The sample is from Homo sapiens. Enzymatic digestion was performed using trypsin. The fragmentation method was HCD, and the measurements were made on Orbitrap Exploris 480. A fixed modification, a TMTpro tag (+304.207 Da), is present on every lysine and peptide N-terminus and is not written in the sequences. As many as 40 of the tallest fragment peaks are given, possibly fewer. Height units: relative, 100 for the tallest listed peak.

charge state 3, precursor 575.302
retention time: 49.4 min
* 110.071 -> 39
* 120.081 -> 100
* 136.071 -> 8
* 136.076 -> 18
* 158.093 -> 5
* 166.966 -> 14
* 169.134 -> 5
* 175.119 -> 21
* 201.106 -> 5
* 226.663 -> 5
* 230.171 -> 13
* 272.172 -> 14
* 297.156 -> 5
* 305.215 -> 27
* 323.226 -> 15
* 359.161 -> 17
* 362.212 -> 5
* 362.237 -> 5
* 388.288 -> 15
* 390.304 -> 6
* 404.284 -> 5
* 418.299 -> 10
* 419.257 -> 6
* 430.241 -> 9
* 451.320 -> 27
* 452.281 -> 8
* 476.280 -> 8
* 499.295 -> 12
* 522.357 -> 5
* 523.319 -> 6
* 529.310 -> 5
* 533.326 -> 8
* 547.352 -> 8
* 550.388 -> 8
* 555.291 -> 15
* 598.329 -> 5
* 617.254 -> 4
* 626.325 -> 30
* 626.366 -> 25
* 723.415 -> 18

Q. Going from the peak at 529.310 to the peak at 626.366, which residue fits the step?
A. A difference of 97.056 is observed; it matches proline (P), residue mass 97.053.

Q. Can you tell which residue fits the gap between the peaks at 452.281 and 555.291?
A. The spacing comes out at 103.010. That corresponds to cysteine (C), residue mass 103.009.

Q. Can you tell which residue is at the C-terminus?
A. Arginine, written R.

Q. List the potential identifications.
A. FCAFGGNPPVTGPR (99%)

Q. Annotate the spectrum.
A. 175.119: y1+ +R, 272.172: y2+ +P, 430.241: y4+ +TG, 529.310: y5+ +V, 626.366: y6+ +P, 723.415: y7+ +P, 362.212: y7++, 452.281: b1+ +F, 555.291: b2+ +C, 626.325: b3+ +A, 158.093: y1-NH3+, 598.329: a3+, 120.081: Imm-F, 305.215: cleaved tag

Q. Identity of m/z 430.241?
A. The signal at m/z 430.241 corresponds to y4+, namely the last 4 residues (TGPR), charge 1+.

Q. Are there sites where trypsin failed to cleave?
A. No.

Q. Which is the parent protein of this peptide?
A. DNA-directed RNA polymerase I subunit RPA34 (POLR1G, O15446), residues 149 to 162.